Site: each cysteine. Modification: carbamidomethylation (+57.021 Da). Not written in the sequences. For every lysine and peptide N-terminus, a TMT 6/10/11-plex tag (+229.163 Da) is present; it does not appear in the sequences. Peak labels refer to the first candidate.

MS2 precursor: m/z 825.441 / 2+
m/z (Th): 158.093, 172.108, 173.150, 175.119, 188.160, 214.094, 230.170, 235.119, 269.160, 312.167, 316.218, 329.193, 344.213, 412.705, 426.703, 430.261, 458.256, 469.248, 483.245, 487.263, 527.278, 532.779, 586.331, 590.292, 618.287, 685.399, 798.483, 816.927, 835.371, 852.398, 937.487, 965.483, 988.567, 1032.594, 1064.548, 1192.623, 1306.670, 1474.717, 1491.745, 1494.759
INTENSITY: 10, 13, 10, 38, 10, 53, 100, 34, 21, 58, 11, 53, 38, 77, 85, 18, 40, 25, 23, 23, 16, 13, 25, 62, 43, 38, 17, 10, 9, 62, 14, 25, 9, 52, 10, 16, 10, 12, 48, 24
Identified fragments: y1 +R at 175.119 | y3 +PG at 329.193 | y5 +GT at 487.263 | y6 +V at 586.331 | y7 +V at 685.399 | y8 +I at 798.483 | y10 +PH at 1032.594 | y11 +C at 1192.623 | y12 +N at 1306.670 | b1 +N at 344.213 | b2 +N at 458.256 | b3 +C at 618.287 | b5 +PH at 852.398 | b6 +I at 965.483 | b6++ at 483.245 | b7 +V at 1064.548 | b7++ at 532.779 | y1-NH3 at 158.093 | y3-NH3 at 312.167 | y5-H2O at 469.248 | b5-NH3 at 835.371 | a1 at 316.218 | a2 at 430.261 | a3 at 590.292 | a6 at 937.487 | p-NH3++ at 816.927 | int(PH) at 235.119 | tag ion at 230.170
Best candidate: NNCPHIVVGTPGR
Est. probability: 0.99
Intensity explained: 70%
Cleavages seen: 9 of 12
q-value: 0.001
Neutral mass: 1648.867 Da

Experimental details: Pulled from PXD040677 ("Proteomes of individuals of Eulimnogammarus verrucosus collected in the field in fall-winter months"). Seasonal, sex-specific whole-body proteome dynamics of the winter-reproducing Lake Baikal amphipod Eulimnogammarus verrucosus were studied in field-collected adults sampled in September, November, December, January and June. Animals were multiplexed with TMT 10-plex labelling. Recorded for this sample: organism: Eulimnogammarus verrucosus; material: whole body; setting: lake littoral, field collected. Protein cleavage by trypsin. Data acquired on Q Exactive HF. Peaks come from MaxQuant's processed lists, in which most multiply charged fragments are given as 1+.